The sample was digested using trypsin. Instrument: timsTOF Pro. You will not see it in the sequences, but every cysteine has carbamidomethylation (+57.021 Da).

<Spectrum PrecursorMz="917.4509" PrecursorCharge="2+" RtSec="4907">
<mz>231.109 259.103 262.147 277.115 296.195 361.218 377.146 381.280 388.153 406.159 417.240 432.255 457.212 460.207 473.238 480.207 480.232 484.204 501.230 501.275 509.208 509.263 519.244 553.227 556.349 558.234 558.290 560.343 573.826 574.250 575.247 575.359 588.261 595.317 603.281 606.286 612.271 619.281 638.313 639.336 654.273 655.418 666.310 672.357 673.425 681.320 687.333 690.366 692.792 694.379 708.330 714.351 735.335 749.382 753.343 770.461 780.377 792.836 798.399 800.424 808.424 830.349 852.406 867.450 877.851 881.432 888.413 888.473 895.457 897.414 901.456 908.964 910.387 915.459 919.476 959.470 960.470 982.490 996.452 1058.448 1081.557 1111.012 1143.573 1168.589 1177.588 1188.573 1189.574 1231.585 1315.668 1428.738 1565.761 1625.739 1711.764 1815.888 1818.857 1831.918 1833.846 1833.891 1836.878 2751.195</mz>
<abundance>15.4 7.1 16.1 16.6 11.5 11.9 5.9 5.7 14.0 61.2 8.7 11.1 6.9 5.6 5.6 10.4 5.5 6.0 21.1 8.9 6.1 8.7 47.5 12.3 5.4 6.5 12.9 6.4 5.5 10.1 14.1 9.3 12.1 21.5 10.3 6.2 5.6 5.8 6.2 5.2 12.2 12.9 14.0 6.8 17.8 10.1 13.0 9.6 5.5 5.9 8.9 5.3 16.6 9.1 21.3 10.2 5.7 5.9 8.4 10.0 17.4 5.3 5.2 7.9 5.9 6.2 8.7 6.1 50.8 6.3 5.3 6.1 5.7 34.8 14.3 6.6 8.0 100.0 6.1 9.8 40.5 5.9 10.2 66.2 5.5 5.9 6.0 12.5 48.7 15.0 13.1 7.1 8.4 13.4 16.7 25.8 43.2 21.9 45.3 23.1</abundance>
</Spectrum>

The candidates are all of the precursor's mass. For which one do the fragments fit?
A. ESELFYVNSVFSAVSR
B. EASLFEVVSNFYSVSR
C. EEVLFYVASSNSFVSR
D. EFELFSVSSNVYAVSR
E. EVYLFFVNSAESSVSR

D, i.e. EFELFSVSSNVYAVSR.

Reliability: 0.99
Labelled peaks:
mz,ion
982.49,y9
1168.59,y11
406.16,b3
895.46,y8
1315.67,y12
519.24,b4
1081.56,y10
1833.89,precursor
595.32,y5
753.34,b6
501.23,b4-H2O
808.42,y7
277.12,b2
735.34,b6-H2O
262.15,y2
1428.74,y13
388.15,b3-H2O
666.31,b5
361.22,y3
432.26,y4
259.10,b2-H2O
638.31,a5
694.38,y6
852.41,b7